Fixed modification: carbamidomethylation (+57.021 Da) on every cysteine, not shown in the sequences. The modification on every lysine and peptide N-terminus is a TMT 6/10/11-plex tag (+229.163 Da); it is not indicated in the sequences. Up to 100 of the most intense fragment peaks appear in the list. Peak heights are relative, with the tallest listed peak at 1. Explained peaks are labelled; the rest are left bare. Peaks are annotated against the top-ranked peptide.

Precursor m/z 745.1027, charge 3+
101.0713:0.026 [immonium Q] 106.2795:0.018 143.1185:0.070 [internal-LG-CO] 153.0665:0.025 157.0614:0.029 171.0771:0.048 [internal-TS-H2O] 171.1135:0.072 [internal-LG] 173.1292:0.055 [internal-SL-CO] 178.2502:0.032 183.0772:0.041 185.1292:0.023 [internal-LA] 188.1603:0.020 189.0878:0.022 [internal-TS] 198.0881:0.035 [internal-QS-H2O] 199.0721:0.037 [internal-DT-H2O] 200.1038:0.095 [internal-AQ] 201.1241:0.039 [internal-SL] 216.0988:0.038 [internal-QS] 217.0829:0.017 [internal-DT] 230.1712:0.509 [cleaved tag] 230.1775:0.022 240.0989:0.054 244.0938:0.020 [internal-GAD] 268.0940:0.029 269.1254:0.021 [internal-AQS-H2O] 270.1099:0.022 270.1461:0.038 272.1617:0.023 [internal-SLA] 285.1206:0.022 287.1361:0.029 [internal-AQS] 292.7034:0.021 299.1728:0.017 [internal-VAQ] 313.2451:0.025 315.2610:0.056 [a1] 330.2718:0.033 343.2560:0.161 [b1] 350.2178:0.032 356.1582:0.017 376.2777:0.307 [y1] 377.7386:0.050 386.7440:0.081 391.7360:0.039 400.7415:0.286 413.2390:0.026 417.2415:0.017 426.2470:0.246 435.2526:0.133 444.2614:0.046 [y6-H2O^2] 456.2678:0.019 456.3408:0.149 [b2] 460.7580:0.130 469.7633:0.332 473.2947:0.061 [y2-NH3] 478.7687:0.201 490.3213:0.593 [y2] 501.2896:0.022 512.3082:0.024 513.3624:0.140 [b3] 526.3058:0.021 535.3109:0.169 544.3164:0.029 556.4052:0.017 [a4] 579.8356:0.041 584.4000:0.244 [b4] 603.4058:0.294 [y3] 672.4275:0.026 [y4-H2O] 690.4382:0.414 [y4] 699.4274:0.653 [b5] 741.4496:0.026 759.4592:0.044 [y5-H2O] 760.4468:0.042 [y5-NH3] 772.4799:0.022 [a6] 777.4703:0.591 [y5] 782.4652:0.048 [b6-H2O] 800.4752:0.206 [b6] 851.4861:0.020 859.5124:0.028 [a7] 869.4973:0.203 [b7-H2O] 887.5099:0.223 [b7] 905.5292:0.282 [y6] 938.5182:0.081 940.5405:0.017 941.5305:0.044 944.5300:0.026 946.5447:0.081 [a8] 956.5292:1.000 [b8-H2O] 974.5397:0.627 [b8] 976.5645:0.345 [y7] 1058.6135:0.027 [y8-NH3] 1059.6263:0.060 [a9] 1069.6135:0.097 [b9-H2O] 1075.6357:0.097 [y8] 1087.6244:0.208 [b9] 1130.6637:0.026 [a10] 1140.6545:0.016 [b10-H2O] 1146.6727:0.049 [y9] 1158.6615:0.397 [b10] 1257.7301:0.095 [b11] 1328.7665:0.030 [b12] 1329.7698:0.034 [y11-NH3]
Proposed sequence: ILGADTSSLAVAQSSLNK
Assignment confidence: secure
Modifications: only the fixed ones
Calculated mass: 2232.2731 Da
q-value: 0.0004
Protein match: Aspartate carbamoyltransferase catalytic subunit (pyrB, B8FT13)
Measured neutral mass: 2232.286 Da

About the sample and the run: The sample material stems from Desulfitobacterium hafniense DCB-2. The sample: strain: DCB-2; material: cells; extract: OFF-Gel peptide fraction; fraction: 06. Digestion protease: trypsin. The fragmentation method was HCD, and the measurements were made on Orbitrap Fusion Lumos.